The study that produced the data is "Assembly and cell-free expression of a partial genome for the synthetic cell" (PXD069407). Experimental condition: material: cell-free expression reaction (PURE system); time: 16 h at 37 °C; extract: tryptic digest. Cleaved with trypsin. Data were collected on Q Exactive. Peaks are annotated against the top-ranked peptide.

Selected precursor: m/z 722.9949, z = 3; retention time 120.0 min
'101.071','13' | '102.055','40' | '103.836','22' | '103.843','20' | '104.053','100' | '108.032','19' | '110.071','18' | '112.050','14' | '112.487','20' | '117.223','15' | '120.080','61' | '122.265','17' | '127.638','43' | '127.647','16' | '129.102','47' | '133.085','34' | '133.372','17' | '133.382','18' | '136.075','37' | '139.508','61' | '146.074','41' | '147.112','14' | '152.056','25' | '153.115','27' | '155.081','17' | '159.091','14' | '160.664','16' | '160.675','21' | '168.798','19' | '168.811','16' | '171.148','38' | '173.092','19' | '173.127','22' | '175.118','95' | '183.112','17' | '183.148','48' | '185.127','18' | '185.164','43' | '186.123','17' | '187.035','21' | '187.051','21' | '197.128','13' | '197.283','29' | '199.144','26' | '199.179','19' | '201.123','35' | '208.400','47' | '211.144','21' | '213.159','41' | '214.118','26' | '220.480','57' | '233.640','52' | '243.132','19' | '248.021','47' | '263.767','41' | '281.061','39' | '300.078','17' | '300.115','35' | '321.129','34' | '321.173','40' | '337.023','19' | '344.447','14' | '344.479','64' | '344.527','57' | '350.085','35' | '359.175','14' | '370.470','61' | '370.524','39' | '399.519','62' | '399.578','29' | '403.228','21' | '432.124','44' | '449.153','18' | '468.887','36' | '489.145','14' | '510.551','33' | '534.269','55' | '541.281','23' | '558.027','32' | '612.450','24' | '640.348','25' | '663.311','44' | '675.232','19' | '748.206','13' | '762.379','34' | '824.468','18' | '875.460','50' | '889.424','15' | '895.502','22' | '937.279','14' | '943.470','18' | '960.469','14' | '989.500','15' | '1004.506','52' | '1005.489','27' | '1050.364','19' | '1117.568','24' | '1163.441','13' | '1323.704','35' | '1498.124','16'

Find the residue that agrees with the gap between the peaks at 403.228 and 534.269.
gap=131.041; residue=methionine (M); residue mass=131.040

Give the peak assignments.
[(175.118, "y_1"), (403.228, "y_3"), (534.269, "y_4"), (663.311, "y_5"), (762.379, "y_6"), (875.460, "y_7"), (1004.506, "y_8"), (350.085, "b_3"), (449.153, "b_4"), (937.279, "b_8"), (1050.364, "b_9"), (1163.441, "b_10"), (102.055, "imm(E)"), (104.053, "imm(M)")]

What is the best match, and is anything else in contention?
{"CDMVDDEELLELVEMEVR": 0.99}

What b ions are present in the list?
b3, b4, b8, b9 and b10.

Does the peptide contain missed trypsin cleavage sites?
No missed sites.

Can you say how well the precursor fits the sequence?
The computed m/z is 722.9916; the error is therefore +4.5 ppm.